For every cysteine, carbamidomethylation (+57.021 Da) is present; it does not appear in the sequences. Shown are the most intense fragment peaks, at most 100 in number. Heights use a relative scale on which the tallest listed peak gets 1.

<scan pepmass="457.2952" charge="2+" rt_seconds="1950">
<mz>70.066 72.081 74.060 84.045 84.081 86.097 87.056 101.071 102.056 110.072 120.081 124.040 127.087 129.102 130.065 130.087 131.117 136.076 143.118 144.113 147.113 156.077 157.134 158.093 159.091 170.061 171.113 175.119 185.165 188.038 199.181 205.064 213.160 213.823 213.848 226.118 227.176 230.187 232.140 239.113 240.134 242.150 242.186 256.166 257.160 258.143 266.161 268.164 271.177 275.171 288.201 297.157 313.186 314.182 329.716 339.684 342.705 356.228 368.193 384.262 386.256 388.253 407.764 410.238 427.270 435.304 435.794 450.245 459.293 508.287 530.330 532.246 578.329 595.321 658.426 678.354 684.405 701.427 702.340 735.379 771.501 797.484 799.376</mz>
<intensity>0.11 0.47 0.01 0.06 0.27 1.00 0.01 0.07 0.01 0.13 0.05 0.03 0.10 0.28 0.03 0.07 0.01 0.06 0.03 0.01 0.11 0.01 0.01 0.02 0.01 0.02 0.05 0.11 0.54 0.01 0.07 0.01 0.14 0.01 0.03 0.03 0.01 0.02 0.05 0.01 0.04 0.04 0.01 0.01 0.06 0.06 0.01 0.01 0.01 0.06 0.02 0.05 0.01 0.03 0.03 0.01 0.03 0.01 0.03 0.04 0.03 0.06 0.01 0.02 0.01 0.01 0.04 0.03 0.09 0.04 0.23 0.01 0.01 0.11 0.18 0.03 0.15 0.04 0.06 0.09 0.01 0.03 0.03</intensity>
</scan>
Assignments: nothing assigned
Possible identities: none found
Observed mass: 912.576 Da

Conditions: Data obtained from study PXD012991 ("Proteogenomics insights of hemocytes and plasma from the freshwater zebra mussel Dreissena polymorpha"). Species: Dreissena polymorpha. Peptides were generated by digestion with trypsin. Instrument = Q Exactive.